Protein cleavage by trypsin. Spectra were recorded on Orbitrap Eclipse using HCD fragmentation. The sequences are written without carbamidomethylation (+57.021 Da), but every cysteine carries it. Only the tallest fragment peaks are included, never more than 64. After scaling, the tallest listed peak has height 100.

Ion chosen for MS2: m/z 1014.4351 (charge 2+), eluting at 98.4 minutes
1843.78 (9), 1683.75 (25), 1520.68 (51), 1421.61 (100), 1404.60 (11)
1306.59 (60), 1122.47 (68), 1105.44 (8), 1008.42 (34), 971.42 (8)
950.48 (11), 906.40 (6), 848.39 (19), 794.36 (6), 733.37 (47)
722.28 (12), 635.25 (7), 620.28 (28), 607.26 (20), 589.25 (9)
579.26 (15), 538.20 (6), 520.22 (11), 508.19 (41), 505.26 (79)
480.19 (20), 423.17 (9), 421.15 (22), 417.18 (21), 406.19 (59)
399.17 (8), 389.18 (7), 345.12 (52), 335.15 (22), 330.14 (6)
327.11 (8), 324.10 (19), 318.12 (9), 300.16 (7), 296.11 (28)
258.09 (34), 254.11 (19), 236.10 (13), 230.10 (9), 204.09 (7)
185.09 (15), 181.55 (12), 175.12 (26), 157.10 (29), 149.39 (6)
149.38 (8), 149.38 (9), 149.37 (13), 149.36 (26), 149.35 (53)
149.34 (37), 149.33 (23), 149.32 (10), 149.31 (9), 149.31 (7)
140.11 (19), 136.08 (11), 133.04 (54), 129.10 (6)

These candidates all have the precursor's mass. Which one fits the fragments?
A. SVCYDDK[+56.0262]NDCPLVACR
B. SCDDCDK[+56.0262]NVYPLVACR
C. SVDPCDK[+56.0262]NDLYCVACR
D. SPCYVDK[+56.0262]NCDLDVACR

Candidate D. Matched b and y ions by option: 4 for A, 4 for B, 4 for C and 20 for D.

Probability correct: 0.90
Peak labels: y1 = 175.12, y2 = 335.15, y3 = 406.19, y4 = 505.26, y5 = 620.28, y6 = 733.37, y7 = 848.39, y8 = 1008.42, y9 = 1122.47, y10 = 1306.59, y11 = 1421.61, y12 = 1520.68, y13 = 1683.75, y14 = 1843.78, b2 = 185.09, b3 = 345.12, b4 = 508.19, b5 = 607.26, b6 = 722.28, b7 = 906.40, y2-NH3 = 318.12, y9-NH3 = 1105.44, y11-NH3 = 1404.60, b3-H2O = 327.11, b5-H2O = 589.25, a2 = 157.10, a4 = 480.19, a5 = 579.26, internal-PC-CO = 230.10, internal-PC = 258.09, internal-CY-CO = 296.11, internal-DK[+56.0262] = 300.16, internal-CY = 324.10, internal-PCY = 421.15, internal-CYV = 423.17, internal-PCYV = 520.22, internal-CYVD = 538.20, internal-PCYVD = 635.25, imm C(cam) = 133.04, imm Y = 136.08